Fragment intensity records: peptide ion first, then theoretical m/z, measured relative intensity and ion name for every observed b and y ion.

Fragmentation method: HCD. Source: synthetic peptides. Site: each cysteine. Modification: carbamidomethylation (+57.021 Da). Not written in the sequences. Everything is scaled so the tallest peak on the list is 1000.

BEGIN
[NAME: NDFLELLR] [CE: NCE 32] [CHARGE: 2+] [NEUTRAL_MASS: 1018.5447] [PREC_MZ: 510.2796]
No.	peak_mz	abundance	ion
1	175.119	213	y1
2	230.077	634	b2
3	288.203	123	y2
4	322.211	15	y5^2
5	377.146	417	b3
6	395.745	9	y6^2
7	401.287	344	y3
8	490.230	14	b4
9	530.330	935	y4
10	619.272	7	b5
11	643.414	1000	y5
12	732.356	3	b6
13	790.482	770	y6
14	905.509	147	y7
END

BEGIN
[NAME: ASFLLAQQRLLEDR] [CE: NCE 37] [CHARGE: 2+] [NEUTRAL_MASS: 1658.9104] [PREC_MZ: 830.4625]
No.	peak_mz	abundance	ion
1	159.076	46	b2
2	175.119	1000	y1
3	290.146	596	y2
4	306.145	490	b3
5	419.229	243	b4
6	465.262	17	y7^2
7	532.273	68	y4
8	564.810	62	y9^2
9	603.350	46	b6
10	621.352	55	y10^2
11	645.357	141	y5
12	677.894	60	y11^2
13	751.428	59	y12^2
14	794.944	28	y13^2
15	1015.568	81	b9
16	1128.612	28	y9
17	1128.652	28	b10
18	1241.736	77	b11
19	1370.779	215	b12
20	1485.806	460	b13
END

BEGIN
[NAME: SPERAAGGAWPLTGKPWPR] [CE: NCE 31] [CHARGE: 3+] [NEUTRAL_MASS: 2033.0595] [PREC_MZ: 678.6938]
No.	peak_mz	abundance	ion
1	175.119	292	y1
2	185.092	103	b2
3	421.238	116	y7^2
4	492.238	240	b10^2
5	526.306	889	y9^2
6	540.765	191	b11^2
7	555.304	548	y4
8	612.310	74	b6
9	669.331	367	b7
10	740.420	357	y6
11	797.390	893	b9
12	841.468	587	y7
13	954.552	224	y8
14	983.469	1000	b10
15	1051.605	630	y9
16	1080.522	95	b11
17	1193.606	102	b12
END

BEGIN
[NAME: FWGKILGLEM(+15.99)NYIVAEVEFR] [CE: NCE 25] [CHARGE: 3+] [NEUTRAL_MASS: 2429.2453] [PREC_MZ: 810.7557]
No.	peak_mz	abundance	ion
1	322.187	69	y2
2	334.155	123	b2
3	451.230	71	y3
4	481.769	41	y8^2
5	519.271	43	b4
6	550.298	104	y4
7	596.315	39	b10^2
8	632.355	106	b5
9	653.337	87	b11^2
10	679.341	174	y5
11	734.868	479	b12^2
12	745.440	138	b6
13	750.378	559	y6
14	791.410	171	b13^2
15	802.461	49	b7
16	840.945	57	b14^2
17	849.446	1000	y7
18	899.956	113	y15^2
19	915.545	94	b8
20	962.531	554	y8
21	1044.588	89	b9
22	1049.056	225	y18^2
23	1125.594	60	y9
24	1239.637	74	y10
25	1305.666	52	b11
26	1468.729	39	b12
END

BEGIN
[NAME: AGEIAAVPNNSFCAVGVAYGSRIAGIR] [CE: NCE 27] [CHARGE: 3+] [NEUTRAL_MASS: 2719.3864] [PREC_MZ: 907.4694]
No.	peak_mz	abundance	ion
1	129.066	14	b2
2	175.119	12	y1
3	258.108	87	b3
4	371.193	53	b4
5	442.230	65	b5
6	513.267	168	b6
7	529.346	1	y5
8	532.304	2	y10^2
9	610.349	4	y12^2
10	612.335	110	b7
11	695.402	2	y14^2
12	775.417	5	y15^2
13	848.951	6	y16^2
14	892.467	11	y17^2
15	949.489	9	y18^2
16	1006.510	13	y19^2
17	1055.036	1000	y20^2
18	1104.571	121	y21^2
19	1140.089	121	y22^2
20	1175.608	83	y23^2
21	1232.150	6	y24^2
END

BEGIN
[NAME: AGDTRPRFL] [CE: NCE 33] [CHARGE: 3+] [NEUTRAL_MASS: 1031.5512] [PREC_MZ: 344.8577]
No.	peak_mz	abundance	ion
1	129.066	50	b2
2	132.102	64	y1
3	244.093	8	b3
4	266.666	17	y4^2
5	279.170	27	y2
6	344.716	38	y5^2
7	345.140	16	b4
8	395.240	1000	y6^2
9	435.271	12	y3
10	452.754	50	y7^2
11	481.264	253	y8^2
12	532.324	419	y4
END